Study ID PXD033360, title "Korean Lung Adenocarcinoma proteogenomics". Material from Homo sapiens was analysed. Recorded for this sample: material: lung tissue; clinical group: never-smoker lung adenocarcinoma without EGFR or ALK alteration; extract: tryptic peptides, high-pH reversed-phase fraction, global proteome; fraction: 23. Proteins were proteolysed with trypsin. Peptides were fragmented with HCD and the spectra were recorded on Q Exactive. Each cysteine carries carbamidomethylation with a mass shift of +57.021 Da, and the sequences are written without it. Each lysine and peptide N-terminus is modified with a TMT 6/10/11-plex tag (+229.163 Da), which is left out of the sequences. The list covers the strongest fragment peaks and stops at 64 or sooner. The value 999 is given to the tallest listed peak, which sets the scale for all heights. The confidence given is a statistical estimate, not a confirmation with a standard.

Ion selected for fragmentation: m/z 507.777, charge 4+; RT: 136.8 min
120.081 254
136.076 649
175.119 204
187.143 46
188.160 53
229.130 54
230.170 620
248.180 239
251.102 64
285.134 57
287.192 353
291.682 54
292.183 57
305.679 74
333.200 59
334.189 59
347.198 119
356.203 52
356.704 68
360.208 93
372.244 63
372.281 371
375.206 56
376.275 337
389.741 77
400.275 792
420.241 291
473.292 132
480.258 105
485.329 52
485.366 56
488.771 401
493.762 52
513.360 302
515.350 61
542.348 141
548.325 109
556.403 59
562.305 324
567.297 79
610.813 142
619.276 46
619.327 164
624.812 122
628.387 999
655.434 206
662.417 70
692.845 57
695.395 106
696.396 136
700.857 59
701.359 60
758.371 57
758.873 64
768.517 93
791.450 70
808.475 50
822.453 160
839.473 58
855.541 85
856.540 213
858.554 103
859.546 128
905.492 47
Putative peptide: GLIDYNFHCFRK 0.99
PTMs: only the fixed ones; Monoisotopic mass: 2027.0817 Da; Backbone bonds with an ion: 9 of 11; Measured neutral mass: 2027.079 Da
Fragment annotation:
120.081 254 imm F
136.076 649 imm Y
175.119 204 ?
187.143 46 ?
188.160 53 ?
229.130 54 ?
230.170 620 cleaved tag
248.180 239 ?
251.102 64 ?
285.134 57 internal-FH
287.192 353 b1
291.682 54 ?
292.183 57 ?
305.679 74 ?
333.200 59 ?
334.189 59 ?
347.198 119 ?
356.203 52 ?
356.704 68 ?
360.208 93 ?
372.244 63 ?
372.281 371 a2
375.206 56 y6^3
376.275 337 y1
389.741 77 ?
400.275 792 b2
420.241 291 y4^2
473.292 132 ?
480.258 105 y5-NH3^2
485.329 52 ?
485.366 56 a3
488.771 401 y5^2
493.762 52 ?
513.360 302 b3
515.350 61 y2-NH3
542.348 141 ?
548.325 109 ?
556.403 59 ?
562.305 324 y6^2
567.297 79 ?
610.813 142 y7-NH3^2
619.276 46 ?
619.327 164 y7^2
624.812 122 ?
628.387 999 b4
655.434 206 ?
662.417 70 y3-NH3
692.845 57 ?
695.395 106 ?
696.396 136 ?
700.857 59 y8^2
701.359 60 y8^2+i
758.371 57 y9^2
758.873 64 y9^2+i
768.517 93 ?
791.450 70 b5
808.475 50 ?
822.453 160 y4-NH3
839.473 58 y4
855.541 85 ?
856.540 213 ?
858.554 103 ?
859.546 128 ?
905.492 47 b6